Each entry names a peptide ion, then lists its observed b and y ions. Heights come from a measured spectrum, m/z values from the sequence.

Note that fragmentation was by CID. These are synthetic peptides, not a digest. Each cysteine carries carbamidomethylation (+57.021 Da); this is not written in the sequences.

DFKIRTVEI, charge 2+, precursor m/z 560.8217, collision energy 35
261.145 = 27 "y2"
263.103 = 25 "b2"
309.184 = 1 "y5++"
360.213 = 4 "y3"
365.727 = 2 "y6++"
381.219 = 4 "b6++"
391.198 = 18 "b3"
429.774 = 264 "y7++"
430.753 = 98 "b7++"
461.261 = 7 "y4"
495.274 = 310 "b8++"
503.308 = 999 "y8++"
504.282 = 182 "b4"
617.362 = 156 "y5"
660.383 = 26 "b5"
730.446 = 292 "y6"
761.430 = 14 "b6"
858.541 = 82 "y7"
860.499 = 127 "b7"
989.541 = 37 "b8"
1005.609 = 1 "y8"

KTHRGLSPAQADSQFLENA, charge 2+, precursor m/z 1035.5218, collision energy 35
333.140 = 8 "y3"
367.209 = 16 "b3"
446.225 = 30 "y4"
523.310 = 65 "b4"
538.802 = 8 "b10++"
574.320 = 17 "b11++"
580.331 = 18 "b5"
593.293 = 61 "y5"
631.834 = 33 "b12++"
675.350 = 32 "b13++"
693.415 = 201 "b6"
721.352 = 35 "y6"
739.379 = 70 "b14++"
780.448 = 71 "b7"
808.384 = 134 "y7"
812.913 = 256 "b15++"
852.421 = 30 "y16++"
869.455 = 520 "b16++"
877.500 = 43 "b8"
920.950 = 269 "y17++"
923.411 = 34 "y8"
933.977 = 970 "b17++"
948.537 = 149 "b9"
971.474 = 354 "y18++"
990.998 = 782 "b18++"
994.448 = 38 "y9"
1076.596 = 169 "b10"
1122.506 = 26 "y10"
1147.633 = 146 "b11"
1193.543 = 8 "y11"
1262.660 = 999 "b12"
1290.596 = 260 "y12"
1349.692 = 49 "b13"
1377.628 = 110 "y13"
1477.751 = 106 "b14"
1490.712 = 6 "y14"
1547.734 = 37 "y15"
1624.819 = 26 "b15"
1703.835 = 54 "y16"
1737.903 = 13 "b16"
1840.894 = 27 "y17"
1866.946 = 2 "b17"
1941.941 = 2 "y18"

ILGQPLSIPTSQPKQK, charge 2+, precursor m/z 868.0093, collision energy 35
275.171 = 9 "y2"
284.197 = 28 "b3"
403.266 = 31 "y3"
412.255 = 108 "b4"
457.259 = 21 "y8++"
500.319 = 207 "y4"
509.308 = 40 "b5"
557.317 = 47 "y10++"
622.392 = 78 "b6"
628.378 = 42 "y5"
662.385 = 368 "y12++"
709.424 = 99 "b7"
715.410 = 70 "y6"
726.414 = 45 "y13++"
730.927 = 24 "b14++"
754.925 = 501 "y14++"
794.956 = 244 "b15++"
811.467 = 207 "y15++"
816.457 = 128 "y7"
822.508 = 340 "b8"
913.510 = 999 "y8"
919.561 = 9 "b9"
1020.609 = 32 "b10"
1026.594 = 157 "y9"
1113.626 = 227 "y10"
1226.710 = 23 "y11"
1235.699 = 112 "b12"
1323.763 = 708 "y12"
1332.752 = 17 "b13"
1451.822 = 4 "y13"
1460.847 = 60 "b14"
1508.843 = 32 "y14"
1588.906 = 31 "b15"

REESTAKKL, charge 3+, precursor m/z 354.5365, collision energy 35
132.102 = 89 "y1"
208.100 = 27 "b3++"
230.168 = 90 "y4++"
251.616 = 28 "b4++"
260.197 = 127 "y2"
280.692 = 133 "y5++"
286.151 = 231 "b2"
302.140 = 105 "b5++"
324.208 = 999 "y6++"
337.659 = 21 "b6++"
388.292 = 227 "y3"
415.194 = 706 "b3"
453.251 = 83 "y8++"
459.329 = 388 "y4"
465.754 = 715 "b8++"
502.226 = 319 "b4"
560.377 = 113 "y5"
603.273 = 78 "b5"
647.409 = 29 "y6"
674.310 = 80 "b6"
776.451 = 4 "y7"
802.405 = 120 "b7"

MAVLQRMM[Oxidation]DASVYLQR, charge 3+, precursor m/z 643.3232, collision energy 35
203.085 = 58 "b2"
290.166 = 17 "y4++"
302.153 = 147 "b3"
303.178 = 50 "y2"
339.700 = 27 "y5++"
350.202 = 18 "b6++"
383.216 = 13 "y6++"
415.237 = 51 "b4"
416.262 = 101 "y3"
476.248 = 19 "y8++"
489.240 = 79 "b8++"
543.296 = 64 "b5"
546.754 = 92 "b9++"
549.766 = 56 "y9++"
579.325 = 386 "y4"
582.272 = 196 "b10++"
615.286 = 756 "y10++"
625.788 = 246 "b11++"
675.322 = 84 "b12++"
678.393 = 121 "y5"
693.337 = 238 "y11++"
699.397 = 63 "b6"
756.854 = 78 "b13++"
757.366 = 605 "y12++"
765.425 = 220 "y6"
813.908 = 992 "y13++"
830.438 = 74 "b7"
836.462 = 56 "y7"
863.442 = 999 "y14++"
877.425 = 82 "b15++"
898.961 = 325 "y15++"
951.489 = 64 "y8"
977.473 = 9 "b8"
1092.500 = 10 "b9"
1098.525 = 21 "y9"
1163.537 = 13 "b10"
1229.565 = 3 "y10"
1250.569 = 18 "b11"
1349.637 = 2 "b12"

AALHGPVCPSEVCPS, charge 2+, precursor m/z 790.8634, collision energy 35
363.133 = 327 "y3"
393.224 = 19 "b4"
450.246 = 20 "b5"
452.229 = 3 "b9++"
462.202 = 30 "y4"
495.745 = 2 "b10++"
547.299 = 6 "b6"
560.266 = 50 "b11++"
591.244 = 19 "y5"
609.800 = 148 "b12++"
646.367 = 305 "b7"
663.284 = 8 "y12++"
678.276 = 8 "y6"
689.816 = 870 "b13++"
719.826 = 43 "y13++"
738.342 = 102 "b14++"
755.345 = 7 "y14++"
775.329 = 318 "y7"
806.398 = 310 "b8"
903.451 = 15 "b9"
935.360 = 260 "y8"
990.483 = 47 "b10"
1034.428 = 4 "y9"
1119.525 = 167 "b11"
1131.481 = 12 "y10"
1188.502 = 33 "y11"
1218.594 = 793 "b12"
1325.561 = 7 "y12"
1378.624 = 999 "b13"
1438.645 = 1 "y13"

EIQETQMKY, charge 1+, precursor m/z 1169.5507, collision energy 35
371.193 = 178 "b3"
441.217 = 101 "y3"
500.235 = 180 "b4"
569.275 = 228 "y4"
601.283 = 484 "b5"
670.323 = 560 "y5"
729.341 = 570 "b6"
799.365 = 286 "y6"
860.382 = 999 "b7"
927.424 = 225 "y7"
988.477 = 350 "b8"
1040.508 = 258 "y8"

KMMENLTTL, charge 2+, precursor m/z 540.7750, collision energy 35
233.150 = 530 "y2"
260.143 = 38 "b2"
334.197 = 198 "y3"
374.180 = 67 "b6++"
391.183 = 111 "b3"
424.704 = 112 "b7++"
447.281 = 116 "y4"
475.228 = 611 "b8++"
520.226 = 134 "b4"
561.324 = 85 "y5"
634.269 = 101 "b5"
690.367 = 72 "y6"
747.353 = 511 "b6"
821.407 = 76 "y7"
848.400 = 999 "b7"
949.448 = 510 "b8"
952.448 = 37 "y8"

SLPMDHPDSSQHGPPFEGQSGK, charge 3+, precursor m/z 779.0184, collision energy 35
291.166 = 13 "y3"
298.176 = 3 "b3"
303.148 = 3 "y6++"
389.681 = 2 "b7++"
419.225 = 2 "y4"
425.209 = 9 "y8++"
429.217 = 2 "b4"
473.735 = 107 "y9++"
476.246 = 56 "y5"
502.246 = 49 "y10++"
534.227 = 12 "b10++"
544.244 = 15 "b5"
570.775 = 136 "y11++"
598.256 = 43 "b11++"
605.289 = 36 "y6"
634.805 = 7 "y12++"
666.786 = 134 "b12++"
681.302 = 87 "b6"
695.296 = 225 "b13++"
721.837 = 282 "y14++"
752.357 = 50 "y7"
827.876 = 387 "y16++"
849.410 = 86 "y8"
865.883 = 13 "b16++"
893.382 = 98 "b8"
896.406 = 265 "y17++"
930.404 = 57 "b17++"
946.463 = 229 "y9"
958.915 = 4 "b18++"
980.414 = 16 "b9"
1003.484 = 251 "y10"
1019.440 = 93 "y19++"
1022.945 = 14 "b19++"
1067.446 = 40 "b10"
1067.966 = 999 "y20++"
1094.971 = 21 "b21++"
1140.543 = 25 "y11"
1195.505 = 51 "b11"
1268.602 = 2 "y12"
1332.564 = 15 "b12"
1355.634 = 2 "y13"
1389.585 = 19 "b13"
1442.666 = 15 "y14"
1654.746 = 3 "y16"

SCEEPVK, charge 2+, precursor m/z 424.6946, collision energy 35
147.113 = 65 "y1"
236.642 = 1 "y4++"
246.181 = 16 "y2"
248.070 = 323 "b2"
301.163 = 2 "y5++"
343.234 = 164 "y3"
377.113 = 67 "b3"
381.179 = 194 "y6++"
472.277 = 137 "y4"
506.155 = 88 "b4"
601.319 = 999 "y5"
603.208 = 13 "b5"
702.276 = 110 "b6"
761.350 = 24 "y6"